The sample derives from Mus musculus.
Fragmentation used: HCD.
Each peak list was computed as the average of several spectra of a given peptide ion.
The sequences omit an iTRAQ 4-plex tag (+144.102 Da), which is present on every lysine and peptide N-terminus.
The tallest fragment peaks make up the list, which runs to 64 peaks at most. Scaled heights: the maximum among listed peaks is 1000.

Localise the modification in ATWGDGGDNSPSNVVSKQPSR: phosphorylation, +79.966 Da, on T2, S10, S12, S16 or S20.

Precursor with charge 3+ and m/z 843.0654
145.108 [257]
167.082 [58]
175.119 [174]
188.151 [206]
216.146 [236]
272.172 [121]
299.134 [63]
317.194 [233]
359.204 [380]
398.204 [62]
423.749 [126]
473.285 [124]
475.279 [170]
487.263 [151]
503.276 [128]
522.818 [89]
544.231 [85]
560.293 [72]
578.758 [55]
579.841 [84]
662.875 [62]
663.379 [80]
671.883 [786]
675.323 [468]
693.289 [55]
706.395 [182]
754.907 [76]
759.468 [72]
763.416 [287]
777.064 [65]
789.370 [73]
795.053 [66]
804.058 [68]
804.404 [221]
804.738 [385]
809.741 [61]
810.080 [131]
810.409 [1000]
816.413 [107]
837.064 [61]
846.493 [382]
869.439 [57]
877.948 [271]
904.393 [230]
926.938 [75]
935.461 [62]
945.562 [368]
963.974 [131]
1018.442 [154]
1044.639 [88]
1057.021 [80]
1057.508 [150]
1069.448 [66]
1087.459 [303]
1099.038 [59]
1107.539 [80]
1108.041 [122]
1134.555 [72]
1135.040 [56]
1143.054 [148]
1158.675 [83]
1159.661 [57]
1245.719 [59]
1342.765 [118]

S10 bears the modification, and the peptide is ATWGDGGDNS[Phospho]PSNVVSKQPSR. Placement on S10 fits y11²⁺ at 671.883, y10 at 1245.719 and y11 at 1342.765; placement on S12 does not. The ion evidence from y11²⁺ at 671.883, y6 at 846.493 and y7 at 945.562 matches a modified S10 and not a modification on S16. Agreement with b2 at 317.194, b5 at 675.323 and b8 at 904.393 is found for S10 but not for T2.

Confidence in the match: 0.99
Fragment ions:
145.108 → tag ion
175.119 → y1
188.151 → a1
216.146 → b1
299.134 → int(PSN)
317.194 → b2
359.204 → y3
398.204 → int(PSNV)
423.749 → y6²⁺
473.285 → y7²⁺
475.279 → a3
487.263 → y4
503.276 → b3
522.818 → y8²⁺
560.293 → b4
579.841 → y9²⁺
662.875 → y11-H2O²⁺
663.379 → y11-H2O²⁺+i
671.883 → y11²⁺
675.323 → b5
706.395 → y12-H3PO4²⁺
759.468 → y5
763.416 → y13-H3PO4²⁺
789.370 → b7
810.409 → precursor-H3PO4³⁺
837.064 → precursor-H2O³⁺
846.493 → y6
877.948 → y16-H3PO4²⁺
904.393 → b8
926.938 → y16²⁺
935.461 → y17-H3PO4²⁺
945.562 → y7
963.974 → y18-H3PO4²⁺
1018.442 → b9
1044.639 → y8
1057.021 → y19-H3PO4²⁺
1057.508 → y19-H3PO4²⁺+i
1087.459 → b10-H3PO4
1107.539 → y20-H3PO4²⁺
1108.041 → y20-H3PO4²⁺+i
1158.675 → y9
1159.661 → y9+i
1245.719 → y10
1342.765 → y11